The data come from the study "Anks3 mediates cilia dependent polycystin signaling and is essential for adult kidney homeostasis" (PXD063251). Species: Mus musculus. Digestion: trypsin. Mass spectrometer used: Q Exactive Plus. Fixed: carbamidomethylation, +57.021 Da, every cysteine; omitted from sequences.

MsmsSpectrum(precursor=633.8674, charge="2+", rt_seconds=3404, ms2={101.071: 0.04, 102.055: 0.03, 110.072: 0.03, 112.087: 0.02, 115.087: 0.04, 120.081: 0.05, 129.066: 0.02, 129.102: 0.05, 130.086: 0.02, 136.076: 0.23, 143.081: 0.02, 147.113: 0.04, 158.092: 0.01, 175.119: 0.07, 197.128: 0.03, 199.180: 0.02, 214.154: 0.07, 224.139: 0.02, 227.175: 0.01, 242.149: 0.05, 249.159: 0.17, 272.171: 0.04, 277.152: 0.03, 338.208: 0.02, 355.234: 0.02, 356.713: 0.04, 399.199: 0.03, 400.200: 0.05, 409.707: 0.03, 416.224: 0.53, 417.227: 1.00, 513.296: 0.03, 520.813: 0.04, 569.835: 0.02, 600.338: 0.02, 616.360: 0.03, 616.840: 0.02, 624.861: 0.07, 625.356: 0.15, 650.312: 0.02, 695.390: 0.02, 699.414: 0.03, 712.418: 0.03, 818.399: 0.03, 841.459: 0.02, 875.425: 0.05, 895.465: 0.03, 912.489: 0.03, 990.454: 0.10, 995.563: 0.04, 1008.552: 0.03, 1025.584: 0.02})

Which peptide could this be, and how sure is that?
* QLLAEGINRPR - confident

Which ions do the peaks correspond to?
101.071: a1, 102.055: immonium E, 112.087: immonium R-NH3, 158.092: y1-NH3, 175.119: y1, 214.154: a2, 224.139: b2-H2O, 242.149: b2, 272.171: y2, 338.208: b3-NH3, 355.234: b3, 356.713: y6++, 513.296: y9++, 569.835: y10++, 624.861: precursor-H2O++, 625.356: precursor-NH3++, 695.390: y6-NH3, 712.418: y6, 841.459: y7, 895.465: y8-NH3, 912.489: y8, 995.563: b9, 1008.552: y9-NH3, 1025.584: y9

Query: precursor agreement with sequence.
m/z calculated: 633.8675. Resulting error: -0.1 ppm.

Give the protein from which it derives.
DNA topoisomerase 3-beta-1 (Top3b, Q9Z321), residues 369 to 379.